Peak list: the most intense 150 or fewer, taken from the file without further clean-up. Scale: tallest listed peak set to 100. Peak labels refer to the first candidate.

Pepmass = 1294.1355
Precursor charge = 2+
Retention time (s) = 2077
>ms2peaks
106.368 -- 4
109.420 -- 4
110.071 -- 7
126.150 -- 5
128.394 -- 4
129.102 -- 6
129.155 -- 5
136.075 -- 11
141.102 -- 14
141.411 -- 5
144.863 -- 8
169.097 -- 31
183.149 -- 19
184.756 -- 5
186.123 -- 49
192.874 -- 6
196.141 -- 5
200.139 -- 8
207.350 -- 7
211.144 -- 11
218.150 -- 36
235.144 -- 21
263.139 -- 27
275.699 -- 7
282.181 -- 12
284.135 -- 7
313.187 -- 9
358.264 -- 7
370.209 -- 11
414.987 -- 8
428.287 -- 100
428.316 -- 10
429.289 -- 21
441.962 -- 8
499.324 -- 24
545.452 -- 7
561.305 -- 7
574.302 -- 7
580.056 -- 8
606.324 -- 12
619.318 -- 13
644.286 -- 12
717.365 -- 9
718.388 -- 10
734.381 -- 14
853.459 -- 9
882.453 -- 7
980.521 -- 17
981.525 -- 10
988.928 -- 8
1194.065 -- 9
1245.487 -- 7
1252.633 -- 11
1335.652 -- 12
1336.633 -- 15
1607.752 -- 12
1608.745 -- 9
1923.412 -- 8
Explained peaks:
129.10 y1-H2O+
136.08 Imm-Y
141.10 int(AP-CO)
169.10 int(AP)
183.15 int(PI-CO)
200.14 y2-H2O+
211.14 int(PI)
218.15 y2+
235.14 a2+
263.14 b2+
282.18 int(LAP)
428.29 y4+
429.29 y4+ isotope
499.32 y5+
606.32 b5+
734.38 b6+
980.52 b8+
981.53 b8+ isotope
1252.63 b11+
1335.65 y12+
1607.75 y15+
1608.75 y15+ isotope
Sequence: YVK[Carbamidomethyl]GTQFVSNASC[Carbamidomethyl]TTNC[Carbamidomethyl]LAPIAK [40%]
Measured neutral mass: 2586.256 Da

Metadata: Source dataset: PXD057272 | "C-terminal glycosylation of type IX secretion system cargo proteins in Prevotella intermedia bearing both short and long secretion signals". The sample under study is from Prevotella intermedia ATCC 25611 = DSM 20706. The sample: strain: ATCC 25611; medium: brain-heart infusion and tryptic soy broth with hemin, vitamin K and cysteine; time: 24 h growth. Digested with trypsin. Instrument for these spectra: Orbitrap Fusion Lumos.